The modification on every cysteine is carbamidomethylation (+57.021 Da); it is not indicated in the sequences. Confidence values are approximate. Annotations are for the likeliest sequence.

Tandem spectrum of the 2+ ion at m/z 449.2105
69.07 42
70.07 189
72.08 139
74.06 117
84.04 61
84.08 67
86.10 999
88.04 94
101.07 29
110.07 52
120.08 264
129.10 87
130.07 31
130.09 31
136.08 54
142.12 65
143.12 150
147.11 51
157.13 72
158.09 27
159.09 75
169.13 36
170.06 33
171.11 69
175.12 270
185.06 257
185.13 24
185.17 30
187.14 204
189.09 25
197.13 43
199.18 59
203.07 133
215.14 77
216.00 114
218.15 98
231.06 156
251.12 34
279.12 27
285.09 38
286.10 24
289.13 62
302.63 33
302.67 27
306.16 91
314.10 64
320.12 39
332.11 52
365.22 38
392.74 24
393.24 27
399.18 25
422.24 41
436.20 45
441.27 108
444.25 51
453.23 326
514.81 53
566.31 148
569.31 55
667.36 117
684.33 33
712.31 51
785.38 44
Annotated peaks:
175.12,y1
306.16,y2
453.23,y3
566.31,y4
667.36,y5
231.06,b2
332.11,b3
158.09,y1-NH3
289.13,y2-NH3
436.20,y3-NH3
314.10,b3-H2O
88.04,a1
203.07,a2
187.14,TL-CO internal
197.13,TL-H2O internal
215.14,TL internal
251.12,FM-CO internal
279.12,FM internal
74.06,Imm-T
86.10,Imm-L/I
120.08,Imm-F
First choice: DDTLFMR - 99%
Modified residues: none
Error: +0.3 ppm
Bond coverage: 5 of 6
Taxon: Echinococcus multilocularis
Residues the ladder does not order: none

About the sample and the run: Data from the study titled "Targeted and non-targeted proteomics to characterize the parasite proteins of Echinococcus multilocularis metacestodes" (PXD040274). Sample organism: Echinococcus multilocularis. Conditions of this sample: material: metacestode vesicle tissue; method: nanoLC C18, Q Exactive, data-dependent label-free. Digestion protease: trypsin. Precursors were fragmented using HCD.